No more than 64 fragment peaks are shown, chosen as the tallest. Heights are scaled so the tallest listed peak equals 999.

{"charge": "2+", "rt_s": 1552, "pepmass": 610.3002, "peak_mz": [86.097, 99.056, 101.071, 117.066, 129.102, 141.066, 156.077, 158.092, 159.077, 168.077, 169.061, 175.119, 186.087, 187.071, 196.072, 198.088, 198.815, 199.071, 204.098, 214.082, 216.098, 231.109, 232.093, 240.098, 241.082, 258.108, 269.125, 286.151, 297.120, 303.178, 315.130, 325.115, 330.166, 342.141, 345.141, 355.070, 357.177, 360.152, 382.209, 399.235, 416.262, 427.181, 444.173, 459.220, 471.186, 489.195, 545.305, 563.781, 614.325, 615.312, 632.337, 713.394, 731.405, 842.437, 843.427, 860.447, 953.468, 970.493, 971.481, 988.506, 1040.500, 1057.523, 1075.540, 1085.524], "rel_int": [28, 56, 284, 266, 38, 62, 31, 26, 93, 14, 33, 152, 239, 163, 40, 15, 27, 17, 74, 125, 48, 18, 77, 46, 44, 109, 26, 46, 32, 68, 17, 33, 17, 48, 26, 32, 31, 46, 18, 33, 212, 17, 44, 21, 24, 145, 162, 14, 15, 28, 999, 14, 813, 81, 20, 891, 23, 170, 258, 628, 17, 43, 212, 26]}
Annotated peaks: y1+ (175.12), y2+ (303.18), y3+ (416.26), y4+ (545.31), y5+ (632.34), y6+ (731.41), y7+ (860.45), y8+ (988.51), y9+ (1075.54), b2+ (232.09), b3+ (360.15), b4+ (489.20), y1-NH3+ (158.09), y2-NH3+ (286.15), y3-NH3+ (399.24), y5-H2O+ (614.33), y5-NH3+ (615.31), y6-H2O+ (713.39), y7-H2O+ (842.44), y7-NH3+ (843.43), y8-H2O+ (970.49), y8-NH3+ (971.48), y9-H2O+ (1057.52), b2-H2O+ (214.08), b3-H2O+ (342.14), b4-H2O+ (471.19), a1+ (117.07), a2+ (204.10), internal-SQ-H2O (198.09), internal-SQ (216.10), internal-QE-H2O (240.10), internal-QE (258.11), internal-SEL (330.17), internal-SQE (345.14), internal-QEV (357.18), imm L/I (86.10), imm Q (101.07)
Likeliest peptide: [Carbamidomethyl]-SSQEVSELQR
Conf.: probable
Molecular formula: C48H82N16O21; Theoretical neutral mass: 1218.5840 Da; Observed mass: 1218.586 Da

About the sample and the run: Species of origin: Schistosoma mansoni. The sample: material: esophageal fragment; time: adult, 45 days after mouse infection. Digestion of the proteins employed trypsin.